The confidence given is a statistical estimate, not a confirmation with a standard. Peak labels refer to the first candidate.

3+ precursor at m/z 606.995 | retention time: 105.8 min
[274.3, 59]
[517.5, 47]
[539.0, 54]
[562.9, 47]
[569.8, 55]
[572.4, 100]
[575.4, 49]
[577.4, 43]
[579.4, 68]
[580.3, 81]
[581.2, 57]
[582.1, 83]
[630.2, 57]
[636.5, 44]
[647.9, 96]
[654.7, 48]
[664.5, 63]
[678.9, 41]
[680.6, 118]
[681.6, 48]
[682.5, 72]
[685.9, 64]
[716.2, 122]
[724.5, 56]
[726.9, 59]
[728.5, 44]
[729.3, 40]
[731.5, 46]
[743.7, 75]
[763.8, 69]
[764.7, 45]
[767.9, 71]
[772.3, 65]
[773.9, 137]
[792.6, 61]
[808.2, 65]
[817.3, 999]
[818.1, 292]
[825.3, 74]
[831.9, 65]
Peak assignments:
m/z 817.3: y15++
m/z 773.9: y14++ or b15++
m/z 716.2: y13++ or b14++
m/z 680.6: y12++
m/z 580.3: y10++
m/z 630.2: y11++
m/z 731.5: b8
Potential peptides: {"SVSDATVAVLDMKLDVR": "98%"}
Modifications: none
Theoretical neutral mass: 1817.9557 Da
Cleavages seen: 5 of 16
Protein's organism: Haloferax volcanii

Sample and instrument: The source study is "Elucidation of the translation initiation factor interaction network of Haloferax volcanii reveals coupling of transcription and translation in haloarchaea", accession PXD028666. The sample derives from Haloferax volcanii. The sample: material: cytoplasmic extract, nickel affinity eluate; extract: His6-tag co-affinity isolation, tryptic digest. Digestion of the proteins employed trypsin. Spectra were acquired by CID fragmentation; the instrument was LTQ Orbitrap Velos. MS2 resolution: low (0.5 m/z tolerance).